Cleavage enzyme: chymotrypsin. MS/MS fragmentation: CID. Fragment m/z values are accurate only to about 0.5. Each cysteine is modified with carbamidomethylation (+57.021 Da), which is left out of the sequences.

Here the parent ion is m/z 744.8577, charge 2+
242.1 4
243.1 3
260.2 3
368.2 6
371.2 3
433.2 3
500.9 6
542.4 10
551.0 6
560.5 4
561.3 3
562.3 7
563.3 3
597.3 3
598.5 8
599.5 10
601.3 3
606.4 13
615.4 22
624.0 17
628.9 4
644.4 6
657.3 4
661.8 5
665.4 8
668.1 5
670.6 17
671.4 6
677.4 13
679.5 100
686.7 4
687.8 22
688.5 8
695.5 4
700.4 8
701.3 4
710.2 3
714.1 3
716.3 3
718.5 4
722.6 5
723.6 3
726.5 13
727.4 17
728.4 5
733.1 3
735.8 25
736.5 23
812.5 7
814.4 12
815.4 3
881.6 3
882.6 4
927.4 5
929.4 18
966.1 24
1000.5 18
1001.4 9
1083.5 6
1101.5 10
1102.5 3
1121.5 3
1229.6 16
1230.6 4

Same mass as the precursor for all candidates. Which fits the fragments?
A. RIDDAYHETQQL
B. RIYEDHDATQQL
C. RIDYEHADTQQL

B; RIYEDHDATQQL.

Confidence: very strong, 99%
Fragment matches:
260.2 y2+
371.2 y3-NH3+
433.2 b3+
542.4 y5-H2O+ or b9-H2O++
560.5 y5+
562.3 b4+
563.3 b4+ isotope
615.4 b10++
657.3 y6-H2O+
677.4 b5+
679.5 b11++
735.8 precursor-H2O++
812.5 y7+
814.4 b6+
815.4 b6+ isotope
927.4 y8+
929.4 b7+
1000.5 b8+
1001.4 b8+ isotope
1083.5 b9-H2O+
1101.5 b9+
1102.5 b9+ isotope
1229.6 b10+
1230.6 b10+ isotope